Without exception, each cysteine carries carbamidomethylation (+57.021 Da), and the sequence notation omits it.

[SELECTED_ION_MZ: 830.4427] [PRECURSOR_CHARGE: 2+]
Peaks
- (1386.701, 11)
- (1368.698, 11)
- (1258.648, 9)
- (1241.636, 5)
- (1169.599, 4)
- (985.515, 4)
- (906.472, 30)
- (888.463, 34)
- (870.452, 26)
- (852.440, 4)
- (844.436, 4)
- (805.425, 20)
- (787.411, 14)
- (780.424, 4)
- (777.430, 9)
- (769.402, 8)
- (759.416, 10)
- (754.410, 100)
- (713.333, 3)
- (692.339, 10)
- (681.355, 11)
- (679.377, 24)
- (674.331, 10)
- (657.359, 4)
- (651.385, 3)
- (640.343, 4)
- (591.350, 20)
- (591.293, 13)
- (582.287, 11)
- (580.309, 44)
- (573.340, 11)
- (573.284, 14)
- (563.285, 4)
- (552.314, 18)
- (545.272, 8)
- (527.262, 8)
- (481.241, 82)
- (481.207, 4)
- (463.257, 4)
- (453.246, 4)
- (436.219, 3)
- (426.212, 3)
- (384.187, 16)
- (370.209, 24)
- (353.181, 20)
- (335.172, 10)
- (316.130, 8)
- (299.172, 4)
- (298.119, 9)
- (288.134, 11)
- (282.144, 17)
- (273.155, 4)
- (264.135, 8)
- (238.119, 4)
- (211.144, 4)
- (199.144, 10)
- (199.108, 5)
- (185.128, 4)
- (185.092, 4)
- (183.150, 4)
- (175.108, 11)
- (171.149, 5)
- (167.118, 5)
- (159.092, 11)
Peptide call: EWKFTITPPSAQVVG, probability 0.99
Error: +2.4 ppm | Matched intensity: 69% | Bond coverage: 9 of 14 | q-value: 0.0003 | Observed mass: 1658.871 Da
Fragment ions: imm. W at 159.092, VV-CO internal at 171.149, y2 at 175.108, PS internal at 185.092, TP internal at 199.108, VV internal at 199.144, PPS-H2O internal at 264.135, PPS internal at 282.144, a2 at 288.134, b2-H2O at 298.119, AQV internal at 299.172, b2 at 316.130, PPSA internal at 353.181, PSAQ internal at 384.187, b3-H2O at 426.212, FTIT internal at 463.257, PPSAQ internal at 481.241, b4-H2O at 573.284, PPSAQV internal at 580.309, b4 at 591.293, y7 at 657.359, b5-H2O at 674.331, b5 at 692.339, y8 at 754.410, a6 at 777.430, b6-H2O at 787.411, b6 at 805.425, b7-H2O at 888.463, b7 at 906.472, b8-H2O at 985.515, b10-H2O at 1169.599, b11 at 1258.648, b12-H2O at 1368.698, b12 at 1386.701

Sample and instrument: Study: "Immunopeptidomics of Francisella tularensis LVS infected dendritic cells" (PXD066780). The samples were not digested with a protease. The peptides were measured on Q Exactive.